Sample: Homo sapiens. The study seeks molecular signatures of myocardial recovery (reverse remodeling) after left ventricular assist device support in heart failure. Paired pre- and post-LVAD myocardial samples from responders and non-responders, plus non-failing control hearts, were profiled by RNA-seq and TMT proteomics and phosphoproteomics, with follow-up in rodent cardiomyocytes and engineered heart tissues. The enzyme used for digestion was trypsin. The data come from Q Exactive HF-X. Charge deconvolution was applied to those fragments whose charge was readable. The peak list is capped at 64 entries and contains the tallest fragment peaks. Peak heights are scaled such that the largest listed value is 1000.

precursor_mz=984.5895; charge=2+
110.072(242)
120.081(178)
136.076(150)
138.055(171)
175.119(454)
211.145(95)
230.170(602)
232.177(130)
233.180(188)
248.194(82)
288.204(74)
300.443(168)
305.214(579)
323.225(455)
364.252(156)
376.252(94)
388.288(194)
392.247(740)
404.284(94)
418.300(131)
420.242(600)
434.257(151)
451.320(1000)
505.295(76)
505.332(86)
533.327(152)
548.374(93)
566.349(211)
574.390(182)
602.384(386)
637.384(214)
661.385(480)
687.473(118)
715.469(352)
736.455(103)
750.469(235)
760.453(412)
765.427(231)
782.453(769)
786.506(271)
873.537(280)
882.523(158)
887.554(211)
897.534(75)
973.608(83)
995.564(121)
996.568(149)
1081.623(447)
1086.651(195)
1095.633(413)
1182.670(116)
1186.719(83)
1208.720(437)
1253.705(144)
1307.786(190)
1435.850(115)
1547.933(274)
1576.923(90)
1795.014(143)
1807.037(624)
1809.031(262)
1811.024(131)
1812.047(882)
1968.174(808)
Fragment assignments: 451.320 y1 +K[TMTpro]; 566.349 y2 +D; 637.384 y3 +A; 736.455 y4 +V; 1081.623 y7 +PTF; 1182.670 y8 +T; 1253.705 y9 +A; 1576.923 y12 +PLI; 392.247 b1 +[TMTpro]-S; 602.384 b3 +PL; 715.469 b4 +I; 786.506 b5 +A; 887.554 b6 +T; 364.252 a1; 574.390 a3; 687.473 a4; 1968.174 prec; 120.081 Imm-F; 305.214 cleaved tag
Possible sequences:
1. [TMTpro]-SPLIATPTFVADK[TMTpro] (very high, 99%)
PTMs: a TMTpro tag on the N-terminus and a TMTpro tag on K13; Chemical formula: C79[13C]14H152N16[15N]4O25; Monoisotopic mass: 1967.1589 Da; Mass error: +2.8 ppm; Cleavages seen: 9 of 12; From protein: Nuclear receptor subfamily 2 group C member 2 (NR2C2, P49116); Species: Homo sapiens; Measured neutral mass: 1967.164 Da